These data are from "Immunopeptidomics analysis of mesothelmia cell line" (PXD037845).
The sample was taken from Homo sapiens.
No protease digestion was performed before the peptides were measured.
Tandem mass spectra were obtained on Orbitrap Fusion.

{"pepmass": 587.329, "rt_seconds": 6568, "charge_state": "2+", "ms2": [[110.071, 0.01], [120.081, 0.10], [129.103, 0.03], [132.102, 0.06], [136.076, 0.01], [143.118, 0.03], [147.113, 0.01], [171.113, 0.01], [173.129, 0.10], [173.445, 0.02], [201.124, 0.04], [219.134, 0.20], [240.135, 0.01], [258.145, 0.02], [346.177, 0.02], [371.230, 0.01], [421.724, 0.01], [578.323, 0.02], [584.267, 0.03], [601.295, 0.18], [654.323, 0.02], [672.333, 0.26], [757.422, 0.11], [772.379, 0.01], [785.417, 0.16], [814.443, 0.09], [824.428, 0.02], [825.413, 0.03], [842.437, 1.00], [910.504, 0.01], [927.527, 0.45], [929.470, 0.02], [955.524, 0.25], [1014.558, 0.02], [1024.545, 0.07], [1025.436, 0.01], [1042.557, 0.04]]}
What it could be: {"RELSDALGISI": "98%"}
Calculated monoisotopic mass: 1172.6401 Da
Explained intensity: 90%
Cleavages seen: 6 of 10
Ions assigned: 132.102 y1, 143.118 int. LG-28, 171.113 int. LG, 201.124 y2-18, 219.134 y2, 240.135 int. GIS-18, 258.145 int. GIS, 371.230 y4-18, 421.724 b8^2+, 578.323 p-18^2+, 584.267 b5-17, 601.295 b5, 654.323 b6-18, 672.333 b6, 757.422 a7, 785.417 b7, 814.443 a8, 824.428 b8-18, 825.413 b8-17, 842.437 b8, 927.527 a9, 955.524 b9, 1014.558 a10, 1024.545 b10-18, 1042.557 b10